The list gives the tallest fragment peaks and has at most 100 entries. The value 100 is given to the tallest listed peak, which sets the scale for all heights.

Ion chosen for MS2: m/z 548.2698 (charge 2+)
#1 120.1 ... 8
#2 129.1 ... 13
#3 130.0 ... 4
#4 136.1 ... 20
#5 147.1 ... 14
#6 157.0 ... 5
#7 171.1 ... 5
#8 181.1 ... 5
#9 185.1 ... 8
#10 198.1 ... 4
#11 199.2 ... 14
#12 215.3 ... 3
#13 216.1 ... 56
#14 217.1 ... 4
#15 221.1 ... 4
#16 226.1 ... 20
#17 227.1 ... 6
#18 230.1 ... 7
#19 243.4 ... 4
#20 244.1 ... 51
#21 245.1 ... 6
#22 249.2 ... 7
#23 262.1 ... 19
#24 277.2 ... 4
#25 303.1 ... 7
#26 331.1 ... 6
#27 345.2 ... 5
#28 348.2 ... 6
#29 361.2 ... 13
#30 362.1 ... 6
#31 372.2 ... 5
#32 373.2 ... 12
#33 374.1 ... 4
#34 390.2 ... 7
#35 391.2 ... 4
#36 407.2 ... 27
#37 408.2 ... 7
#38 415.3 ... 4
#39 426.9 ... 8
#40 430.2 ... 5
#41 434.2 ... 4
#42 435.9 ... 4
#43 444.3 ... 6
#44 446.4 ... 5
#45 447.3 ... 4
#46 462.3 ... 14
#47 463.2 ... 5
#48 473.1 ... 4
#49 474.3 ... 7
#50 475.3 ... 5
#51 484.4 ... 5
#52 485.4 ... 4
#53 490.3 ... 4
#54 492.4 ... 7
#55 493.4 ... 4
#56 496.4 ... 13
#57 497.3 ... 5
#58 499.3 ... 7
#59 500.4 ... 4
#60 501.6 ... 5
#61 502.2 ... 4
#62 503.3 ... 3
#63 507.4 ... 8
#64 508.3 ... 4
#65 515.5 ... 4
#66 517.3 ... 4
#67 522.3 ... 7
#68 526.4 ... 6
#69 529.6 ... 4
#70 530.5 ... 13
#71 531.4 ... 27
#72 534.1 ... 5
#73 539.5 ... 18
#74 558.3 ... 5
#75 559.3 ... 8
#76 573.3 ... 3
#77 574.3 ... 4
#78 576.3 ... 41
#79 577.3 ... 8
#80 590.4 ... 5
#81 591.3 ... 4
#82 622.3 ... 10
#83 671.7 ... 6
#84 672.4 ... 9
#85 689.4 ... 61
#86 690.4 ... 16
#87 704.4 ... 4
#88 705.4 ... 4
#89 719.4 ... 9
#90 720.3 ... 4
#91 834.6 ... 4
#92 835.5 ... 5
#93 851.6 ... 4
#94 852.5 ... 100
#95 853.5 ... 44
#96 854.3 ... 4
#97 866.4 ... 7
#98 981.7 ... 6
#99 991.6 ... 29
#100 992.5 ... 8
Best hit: NEYLNTVDK
Conf.: 0.99
Competing matches: none in contention
Explained intensity: 56%; Bonds covered: 7 of 8; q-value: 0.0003; Species: Ruminiclostridium cellulolyticum; Measured neutral mass: 1094.525 Da; Order not fixed by the main ion series: N1-E2
Assigned peaks: {"y7": 852.5, "y6": 689.4, "a2": 216.1, "b2": 244.1, "y7 iso1": 853.5, "y5": 576.3, "b3": 407.2, "imm(Y)": 136.1, "b2-H2O": 226.1, "y2": 262.1, "p-H2O^2": 539.5, "y6 iso1": 690.4, "y4": 462.3, "y1": 147.1, "y1-H2O": 129.1, "y3": 361.2, "y6-NH3": 672.4, "y5-NH3": 559.3, "y5 iso1": 577.3, "b3-NH3": 390.2, "b3 iso1": 408.2, "y4-H2O": 444.3, "y5-H2O": 558.3, "y7-NH3": 835.5, "y4 iso1": 463.2, "b4-H2O": 502.2}

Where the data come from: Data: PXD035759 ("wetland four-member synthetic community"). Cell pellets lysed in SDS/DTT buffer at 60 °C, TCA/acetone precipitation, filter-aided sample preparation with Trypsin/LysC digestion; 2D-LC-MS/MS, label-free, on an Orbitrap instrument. Experimental condition: organism: Ruminiclostridium cellulolyticum + Desulfovibrio vulgaris + Methanospirillum hungatei + Methanosaeta concilii; strain: H10 + Hildenborough + JF-1 + GP6; material: cells (quad-culture cell pellet); medium: modified VM medium with 10 g/L cellulose. Proteins were proteolysed with trypsin. MS/MS on LTQ Orbitrap Elite, fragmentation by HCD. MS2 resolution: low (0.5 m/z tolerance).